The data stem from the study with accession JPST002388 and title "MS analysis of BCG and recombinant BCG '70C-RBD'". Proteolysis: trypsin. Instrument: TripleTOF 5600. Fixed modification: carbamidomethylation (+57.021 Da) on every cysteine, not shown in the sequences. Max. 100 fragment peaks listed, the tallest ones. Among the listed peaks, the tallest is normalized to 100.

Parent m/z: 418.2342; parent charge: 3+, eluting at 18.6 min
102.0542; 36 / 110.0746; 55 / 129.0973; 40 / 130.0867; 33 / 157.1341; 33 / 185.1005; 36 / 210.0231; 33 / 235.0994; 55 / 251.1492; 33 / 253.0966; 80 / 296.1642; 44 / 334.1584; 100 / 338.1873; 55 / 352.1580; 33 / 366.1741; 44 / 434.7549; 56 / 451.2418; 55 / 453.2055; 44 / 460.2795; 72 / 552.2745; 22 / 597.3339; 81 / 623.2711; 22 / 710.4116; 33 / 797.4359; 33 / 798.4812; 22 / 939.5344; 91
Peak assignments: 460.2795 [y4], 597.3339 [y5], 710.4116 [y6], 797.4359 [y7], 434.7549 [y8^2+], 939.5344 [y9], 130.0867 [y1-NH3], 296.1642 [b3-H2O], 102.0542 [a1]
Possible identities: {"EAIAASIHDVVK": 0.99}
Mods: none | Chemical formula: C55H93N15O18 | Monoisotopic mass: 1251.6823 Da | Bond coverage: 6 of 11 | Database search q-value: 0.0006